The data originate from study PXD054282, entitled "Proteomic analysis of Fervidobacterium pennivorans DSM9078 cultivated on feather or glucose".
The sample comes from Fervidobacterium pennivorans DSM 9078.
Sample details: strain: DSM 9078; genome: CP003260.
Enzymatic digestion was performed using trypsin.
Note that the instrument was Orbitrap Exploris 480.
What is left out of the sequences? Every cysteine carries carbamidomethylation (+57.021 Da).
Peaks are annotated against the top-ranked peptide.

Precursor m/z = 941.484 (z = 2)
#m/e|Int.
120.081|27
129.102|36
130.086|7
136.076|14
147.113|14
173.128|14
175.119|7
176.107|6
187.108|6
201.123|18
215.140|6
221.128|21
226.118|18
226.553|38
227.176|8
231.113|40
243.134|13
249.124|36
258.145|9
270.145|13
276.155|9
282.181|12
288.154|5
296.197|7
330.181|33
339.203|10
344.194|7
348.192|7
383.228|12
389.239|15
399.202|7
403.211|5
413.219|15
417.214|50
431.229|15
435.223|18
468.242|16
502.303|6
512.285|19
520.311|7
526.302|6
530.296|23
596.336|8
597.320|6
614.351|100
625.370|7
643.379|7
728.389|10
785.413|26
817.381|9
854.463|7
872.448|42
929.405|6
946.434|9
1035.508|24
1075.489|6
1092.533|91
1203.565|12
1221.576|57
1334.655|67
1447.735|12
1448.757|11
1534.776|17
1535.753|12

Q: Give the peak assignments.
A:
ion	m/z
y1	147.113
y2	276.155
y3	389.239
y5	614.351
y6	728.389
y7	785.413
y8	872.448
y9	1035.508
y10	1092.533
y11	1221.576
y12	1334.655
y13	1447.735
y14	1534.776
b2	249.124
b3	348.192
b4	435.223
y1-H2O	129.102
y1-NH3	130.086
y2-H2O	258.145
y5-H2O	596.336
y5-NH3	597.320
y11-H2O	1203.565
b2-H2O	231.113
b3-H2O	330.181
b4-H2O	417.214
b5-H2O	530.296
b6-H2O	643.379
a2	221.128
internal TV-CO	173.128
internal VS	187.108
internal TV	201.123
internal LE-CO	215.140
internal PQ	226.118
internal IL	227.176
internal LE	243.134
internal TVS-H2O	270.145
internal TVS	288.154
internal PQL	339.203
internal PQLE	468.242
immonium F	120.081
immonium Y	136.076

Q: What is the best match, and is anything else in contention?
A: FTVSILEGYSGNPQLEK, probability 0.99

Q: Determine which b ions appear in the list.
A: b2, b3 and b4.

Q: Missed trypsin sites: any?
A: It has none.

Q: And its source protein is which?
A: Uncharacterized protein (Ferpe_0834, H9UBQ7), residues 32 to 48.